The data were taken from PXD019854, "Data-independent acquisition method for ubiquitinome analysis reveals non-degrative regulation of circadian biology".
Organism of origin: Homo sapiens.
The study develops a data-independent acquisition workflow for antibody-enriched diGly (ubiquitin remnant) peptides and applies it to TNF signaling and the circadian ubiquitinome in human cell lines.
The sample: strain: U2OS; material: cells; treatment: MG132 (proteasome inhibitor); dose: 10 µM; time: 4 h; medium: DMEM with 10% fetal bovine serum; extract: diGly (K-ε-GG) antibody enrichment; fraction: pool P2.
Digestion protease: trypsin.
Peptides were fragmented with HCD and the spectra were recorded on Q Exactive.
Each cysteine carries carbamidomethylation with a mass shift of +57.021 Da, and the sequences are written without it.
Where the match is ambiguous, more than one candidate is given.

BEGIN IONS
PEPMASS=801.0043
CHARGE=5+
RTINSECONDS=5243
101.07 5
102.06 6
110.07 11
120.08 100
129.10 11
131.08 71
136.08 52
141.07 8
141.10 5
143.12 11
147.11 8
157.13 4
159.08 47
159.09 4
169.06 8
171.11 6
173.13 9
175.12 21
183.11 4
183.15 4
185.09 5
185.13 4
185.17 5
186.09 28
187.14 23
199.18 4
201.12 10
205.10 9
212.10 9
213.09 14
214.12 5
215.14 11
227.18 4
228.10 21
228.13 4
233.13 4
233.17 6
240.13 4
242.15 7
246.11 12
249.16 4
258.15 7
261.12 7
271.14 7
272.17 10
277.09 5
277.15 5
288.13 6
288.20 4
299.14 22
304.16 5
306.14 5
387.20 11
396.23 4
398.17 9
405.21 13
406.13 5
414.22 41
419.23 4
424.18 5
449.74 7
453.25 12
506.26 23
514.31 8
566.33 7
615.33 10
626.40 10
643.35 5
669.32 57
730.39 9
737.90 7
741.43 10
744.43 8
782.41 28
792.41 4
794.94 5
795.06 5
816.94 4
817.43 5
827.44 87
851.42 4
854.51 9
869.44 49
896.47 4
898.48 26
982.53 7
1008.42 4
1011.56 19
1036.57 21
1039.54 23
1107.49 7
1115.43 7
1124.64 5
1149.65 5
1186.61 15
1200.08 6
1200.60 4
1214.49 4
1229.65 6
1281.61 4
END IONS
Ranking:
  SASAPYLTNHLGHTLLNLSGFNM(ox)EEYLLAPSEK(gg)PR (probable)
Chemical formula: C177H274N48O56S; Calculated monoisotopic mass: 3999.9789 Da; Matched intensity: 60%; Bonds covered: 12 of 34; Source protein: ATP-binding cassette sub-family A member 13 (ABCA13, Q86UQ4); Taxon: Homo sapiens; Neutral mass: 3999.985 Da; Stretches of unproven order: S1-A2, A4-L15, L16-Y26
Matched peaks: 175.12 (y1+) | 272.17 (y2+) | 514.31 (y3+) | 643.35 (y4+) | 730.39 (y5+) | 827.44 (y6+) | 414.22 (y6++) | 898.48 (y7+) | 449.74 (y7++) | 1011.56 (y8+) | 1124.64 (y9+) | 159.08 (b2+) | 246.11 (b3+) | 782.41 (b15++) | 141.07 (b2-H2O+) | 228.10 (b3-H2O+) | 299.14 (b4-H2O+) | 131.08 (a2+) | 143.12 (LG-CO internal) | 157.13 (LA-CO internal) | 171.11 (LG internal) | 173.13 (LS-CO internal) | 183.11 (LS-H2O internal) | 185.09 (PS internal) | 185.13 (LA internal) | 187.14 (LT-CO internal) | 199.18 (LL-CO internal) | 201.12 (LS internal) | 205.10 (GF internal) | 215.14 (LT internal) | 227.18 (LL internal) | 228.13 (LN internal) | 233.13 (PY-CO internal) | 240.13 (LSG-H2O internal) | 249.16 (YL-CO internal) | 258.15 (LSG internal) | 261.12 (PY internal) | 277.09 (M(ox)E internal) | 277.15 (YL internal) | 405.21 (LSGF internal) | 406.13 (M(ox)EE internal) | 102.06 (immonium E) | 110.07 (immonium H) | 120.08 (immonium F) | 136.08 (immonium Y)